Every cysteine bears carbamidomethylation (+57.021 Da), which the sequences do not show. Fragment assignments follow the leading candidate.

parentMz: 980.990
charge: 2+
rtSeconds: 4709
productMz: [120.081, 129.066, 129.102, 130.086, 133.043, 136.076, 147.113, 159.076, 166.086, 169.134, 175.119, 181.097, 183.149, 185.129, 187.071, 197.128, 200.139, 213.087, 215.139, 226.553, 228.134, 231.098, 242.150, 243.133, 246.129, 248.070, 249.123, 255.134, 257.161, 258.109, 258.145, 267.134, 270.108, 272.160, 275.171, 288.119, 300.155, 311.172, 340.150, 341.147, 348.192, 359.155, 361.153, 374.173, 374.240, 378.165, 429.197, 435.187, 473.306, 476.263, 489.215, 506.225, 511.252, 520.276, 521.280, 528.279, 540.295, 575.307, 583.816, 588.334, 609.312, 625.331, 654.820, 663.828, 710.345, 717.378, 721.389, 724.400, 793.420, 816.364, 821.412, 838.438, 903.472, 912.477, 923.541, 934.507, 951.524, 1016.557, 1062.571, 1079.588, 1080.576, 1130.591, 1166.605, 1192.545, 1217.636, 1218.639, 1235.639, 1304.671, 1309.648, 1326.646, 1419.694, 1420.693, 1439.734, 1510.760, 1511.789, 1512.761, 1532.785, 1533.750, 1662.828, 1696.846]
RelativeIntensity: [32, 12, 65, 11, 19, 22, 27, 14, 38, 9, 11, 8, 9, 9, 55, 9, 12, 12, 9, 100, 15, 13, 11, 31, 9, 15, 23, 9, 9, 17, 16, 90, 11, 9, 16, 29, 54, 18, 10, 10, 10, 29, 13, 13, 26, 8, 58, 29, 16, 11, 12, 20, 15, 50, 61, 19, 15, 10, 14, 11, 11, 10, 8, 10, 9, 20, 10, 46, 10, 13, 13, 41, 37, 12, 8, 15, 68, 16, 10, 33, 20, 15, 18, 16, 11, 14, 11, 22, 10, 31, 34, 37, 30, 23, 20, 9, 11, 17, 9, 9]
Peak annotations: y1-H2O 129.102, b4 429.197, b2 187.071, b3 300.155, y13 isotope 1420.693, y8 903.472, y13 1419.694, y1 147.113, y3 374.240, y12 1304.671, y6 717.378, y4 473.306, y2 275.171, y2-NH3 258.145, y9 1016.557, y10 1130.591, y11 isotope 1218.639, a2 159.076, y5 588.334, y11 1217.636, y14 1532.785, y1-NH3 130.086, a3 272.160, y2-H2O 257.161, y13++ 710.345
Interpretation: DAIEIDSSNLSVEDVVQK (0.99)
Modified residues: none | Calculated monoisotopic mass: 1959.9637 Da | Matched intensity: 29% | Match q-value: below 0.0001 | Source protein: Cytidylate kinase (cmk, H9UEJ2) | Precursor neutral mass: 1959.965 Da | Specificity: one end was not made by the enzyme | Residues the ladder does not order: D1-A2, S11-V12

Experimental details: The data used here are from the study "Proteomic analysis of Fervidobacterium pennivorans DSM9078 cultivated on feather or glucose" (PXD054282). Organism(s): Fervidobacterium pennivorans DSM 9078. Sample conditions: strain: DSM 9078; genome: CP003260. The digest was prepared with trypsin. Data acquired on Orbitrap Exploris 480.